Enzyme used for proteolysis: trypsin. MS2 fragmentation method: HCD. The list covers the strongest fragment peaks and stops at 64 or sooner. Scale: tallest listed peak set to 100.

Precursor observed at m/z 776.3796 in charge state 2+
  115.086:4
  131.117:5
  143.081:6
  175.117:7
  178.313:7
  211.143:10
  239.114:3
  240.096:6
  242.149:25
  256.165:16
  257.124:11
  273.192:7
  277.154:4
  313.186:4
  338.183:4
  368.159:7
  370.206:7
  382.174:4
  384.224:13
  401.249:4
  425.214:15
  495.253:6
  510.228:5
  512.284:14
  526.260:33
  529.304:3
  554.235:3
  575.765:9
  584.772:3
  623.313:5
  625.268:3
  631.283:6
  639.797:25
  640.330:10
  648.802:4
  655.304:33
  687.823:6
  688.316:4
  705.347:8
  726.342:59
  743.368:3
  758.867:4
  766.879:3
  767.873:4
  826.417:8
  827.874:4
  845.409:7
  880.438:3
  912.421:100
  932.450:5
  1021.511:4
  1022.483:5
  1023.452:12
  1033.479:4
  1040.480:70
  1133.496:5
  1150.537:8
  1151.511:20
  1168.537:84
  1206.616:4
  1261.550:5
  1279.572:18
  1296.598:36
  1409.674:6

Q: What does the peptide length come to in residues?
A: A total of 13 residues.

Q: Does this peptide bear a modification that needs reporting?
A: None.

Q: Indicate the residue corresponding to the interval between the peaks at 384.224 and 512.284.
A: Observed 128.060, residue mass 128.059, matched to glutamine (Q).

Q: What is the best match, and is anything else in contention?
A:
1) AALQQQWAETSYR	firm, 99%

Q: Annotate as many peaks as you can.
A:
115.086: a2
143.081: b2
175.117: y1
242.149: LQ internal
256.165: b3
257.124: QQ internal
313.186: ALQ internal
338.183: y2
370.206: LQQ internal
384.224: b4
425.214: y3
495.253: b5-NH3
512.284: b5
526.260: y4
575.765: y9-H2O(2+)
584.772: y9(2+)
623.313: b6-NH3
639.797: y10-H2O(2+)
648.802: y10(2+)
655.304: y5
705.347: y11(2+)
726.342: y6
767.873: parent-NH3(2+)
826.417: b7
880.438: b8-NH3
912.421: y7
1023.452: y8-NH3
1040.480: y8
1150.537: y9-H2O
1151.511: y9-NH3
1168.537: y9
1279.572: y10-NH3
1296.598: y10
1409.674: y11

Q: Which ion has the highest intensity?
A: The ion at m/z 912.421 is y7, corresponding to the last 7 residues (WAETSYR), charge 1+.